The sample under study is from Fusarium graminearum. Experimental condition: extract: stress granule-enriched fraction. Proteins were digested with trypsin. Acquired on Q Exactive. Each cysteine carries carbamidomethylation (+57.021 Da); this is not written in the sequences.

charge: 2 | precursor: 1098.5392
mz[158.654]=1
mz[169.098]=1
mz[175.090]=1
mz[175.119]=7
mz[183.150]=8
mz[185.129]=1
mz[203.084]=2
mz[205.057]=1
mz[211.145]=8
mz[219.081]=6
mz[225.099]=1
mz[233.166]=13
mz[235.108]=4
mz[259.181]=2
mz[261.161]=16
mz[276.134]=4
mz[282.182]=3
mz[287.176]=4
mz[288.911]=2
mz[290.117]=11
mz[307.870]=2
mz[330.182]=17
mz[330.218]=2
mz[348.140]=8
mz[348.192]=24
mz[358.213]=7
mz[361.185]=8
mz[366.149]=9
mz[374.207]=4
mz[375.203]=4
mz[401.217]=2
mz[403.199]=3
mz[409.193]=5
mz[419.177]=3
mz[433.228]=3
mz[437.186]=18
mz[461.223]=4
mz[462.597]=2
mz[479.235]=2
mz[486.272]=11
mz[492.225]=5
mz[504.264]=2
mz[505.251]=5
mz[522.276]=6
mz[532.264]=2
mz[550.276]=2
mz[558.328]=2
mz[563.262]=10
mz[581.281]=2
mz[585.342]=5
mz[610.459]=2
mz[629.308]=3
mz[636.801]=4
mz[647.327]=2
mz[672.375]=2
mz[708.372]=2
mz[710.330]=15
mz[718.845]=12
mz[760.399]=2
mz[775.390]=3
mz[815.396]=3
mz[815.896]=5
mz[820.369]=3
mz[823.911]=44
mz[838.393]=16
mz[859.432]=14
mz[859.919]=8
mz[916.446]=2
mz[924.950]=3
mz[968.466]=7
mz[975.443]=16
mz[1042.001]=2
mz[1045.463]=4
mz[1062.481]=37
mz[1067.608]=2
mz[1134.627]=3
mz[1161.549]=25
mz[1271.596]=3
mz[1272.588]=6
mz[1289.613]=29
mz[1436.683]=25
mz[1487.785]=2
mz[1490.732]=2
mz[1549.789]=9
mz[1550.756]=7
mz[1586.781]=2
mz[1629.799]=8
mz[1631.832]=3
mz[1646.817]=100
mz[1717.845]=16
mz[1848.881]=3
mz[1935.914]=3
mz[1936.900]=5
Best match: IFSMAPLFQVSHQFAMGER (very high)
Modified residues: none
Calculated mass: 2195.0656 Da
Error: -0.8 ppm
Share of listed intensity explained: 87%
Cleavages seen: 17 of 18
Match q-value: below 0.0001
Protein's organism: Gibberella zeae
Order taken from the database: G17-E18
Assignments: 169.098 is internal AP, 175.090 is internal MA-CO, 175.119 is y1, 183.150 is internal PL-CO, 203.084 is internal MA, 211.145 is internal PL, 219.081 is internal SM, 225.099 is internal SH, 233.166 is a2, 235.108 is internal FS, 261.161 is b2, 276.134 is internal FQ, 282.182 is internal APL, 290.117 is internal SMA, 330.182 is b3-H2O, 348.140 is internal FSM-H2O, 348.192 is b3, 358.213 is internal PLF, 361.185 is y3, 366.149 is internal FSM, 375.203 is internal FQV, 437.186 is internal FSMA, 461.223 is b4-H2O, 479.235 is b4, 486.272 is internal PLFQ, 492.225 is y4, 522.276 is a5, 532.264 is b5-H2O, 550.276 is b5, 563.262 is y5, 581.281 is y10++, 585.342 is internal PLFQV, 629.308 is b6-H2O, 636.801 is y11-NH3++, 647.327 is b6, 672.375 is internal PLFQVS, 710.330 is y6, 718.845 is y12++, 760.399 is b7, 775.390 is y13++, 815.396 is y14-NH3++, 815.896 is y14-NH3++ isotope, 820.369 is y7-H2O, 823.911 is y14++, 838.393 is y7, 859.432 is y15++, 916.446 is y16-NH3++, 924.950 is y16++, 968.466 is y17++, 975.443 is y8, 1042.001 is y18++, 1045.463 is y9-NH3, 1062.481 is y9, 1161.549 is y10, 1271.596 is y11-H2O, 1272.588 is y11-NH3, 1289.613 is y11, 1436.683 is y12, 1629.799 is y14-NH3, 1646.817 is y14, 1717.845 is y15, 1848.881 is y16, 1935.914 is y17